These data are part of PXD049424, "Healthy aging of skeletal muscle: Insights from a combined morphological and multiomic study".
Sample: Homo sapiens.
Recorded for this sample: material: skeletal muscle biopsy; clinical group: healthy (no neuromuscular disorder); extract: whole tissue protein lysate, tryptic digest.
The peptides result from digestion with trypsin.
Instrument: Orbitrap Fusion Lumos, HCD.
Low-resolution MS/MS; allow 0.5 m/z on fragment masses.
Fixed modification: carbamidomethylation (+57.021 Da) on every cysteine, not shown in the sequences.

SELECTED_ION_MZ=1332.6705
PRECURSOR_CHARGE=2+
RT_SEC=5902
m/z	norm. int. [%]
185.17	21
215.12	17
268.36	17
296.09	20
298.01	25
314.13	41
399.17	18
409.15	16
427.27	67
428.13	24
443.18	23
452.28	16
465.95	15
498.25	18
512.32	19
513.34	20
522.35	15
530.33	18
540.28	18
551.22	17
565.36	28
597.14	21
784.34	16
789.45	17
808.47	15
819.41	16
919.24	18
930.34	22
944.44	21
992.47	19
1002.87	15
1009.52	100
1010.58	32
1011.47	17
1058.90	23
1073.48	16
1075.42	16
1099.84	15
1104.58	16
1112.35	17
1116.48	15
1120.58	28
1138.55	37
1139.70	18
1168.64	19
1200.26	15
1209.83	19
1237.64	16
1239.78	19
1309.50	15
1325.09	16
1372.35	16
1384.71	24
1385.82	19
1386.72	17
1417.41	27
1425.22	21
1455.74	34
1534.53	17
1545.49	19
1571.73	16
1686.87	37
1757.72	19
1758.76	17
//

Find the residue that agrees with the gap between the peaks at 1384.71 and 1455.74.
A gap of 71.03 fits alanine (A), residue mass 71.04.

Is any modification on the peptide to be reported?
No, none.

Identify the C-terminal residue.
Lysine [K].

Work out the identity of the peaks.
185.17 b2 | 296.09 b3-18 | 314.13 b3 | 399.17 a4 | 409.15 b4-18 | 427.27 b4 | 428.13 b4 13C | 452.28 y4 | 512.32 a5 | 522.35 b5-18 | 540.28 b5 | 565.36 y5 | 789.45 b8-18 | 992.47 y9-17 | 1009.52 y9 | 1010.58 y9 13C | 1120.58 y10-18 | 1138.55 y10 | 1139.70 y10 13C | 1237.64 y11 | 1384.71 y12 | 1385.82 y12 13C | 1455.74 y13

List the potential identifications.
PSEILGPLTADDAFVEPTMDLSAFK [probable, 90%]

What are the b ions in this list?
b2, b3, b4 and b5.

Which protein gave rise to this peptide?
Titin (TTN, Q8WZ42), residues 14304 to 14328.